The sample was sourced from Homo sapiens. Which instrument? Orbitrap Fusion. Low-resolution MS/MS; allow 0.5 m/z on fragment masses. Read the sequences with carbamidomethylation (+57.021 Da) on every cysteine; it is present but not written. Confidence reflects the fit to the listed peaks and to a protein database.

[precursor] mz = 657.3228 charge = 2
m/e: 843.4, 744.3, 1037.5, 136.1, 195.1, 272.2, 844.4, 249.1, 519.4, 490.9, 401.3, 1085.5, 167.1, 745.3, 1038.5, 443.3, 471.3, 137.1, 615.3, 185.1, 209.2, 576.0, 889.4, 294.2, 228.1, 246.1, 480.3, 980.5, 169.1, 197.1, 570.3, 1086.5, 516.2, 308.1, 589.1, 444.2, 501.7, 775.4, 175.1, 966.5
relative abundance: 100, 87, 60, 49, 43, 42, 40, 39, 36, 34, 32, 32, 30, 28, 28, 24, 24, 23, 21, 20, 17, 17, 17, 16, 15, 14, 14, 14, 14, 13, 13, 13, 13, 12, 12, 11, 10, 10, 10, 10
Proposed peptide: YLGHVEVDESR[Label:13C(6)15N(4)] (99%)
Calculated mass: 1312.6287 Da
Mass error: +1.8 ppm
Protein's organism: Homo sapiens
Precursor neutral mass: 1312.631 Da
Order taken from the database: none
Fragment matches: 167.1 = y1-H2O | 185.1 = y1 | 249.1 = a2 | 272.2 = y2 | 308.1 = y5^2 | 401.3 = y3 | 443.3 = a4 | 471.3 = b4 | 490.9 = y8^2 | 516.2 = y4 | 519.4 = y9^2 | 570.3 = b5 | 576.0 = y10^2 | 615.3 = y5 | 744.3 = y6 | 745.3 = y6 isotope | 843.4 = y7 | 844.4 = y7 isotope | 980.5 = y8 | 1037.5 = y9 | 1038.5 = y9 isotope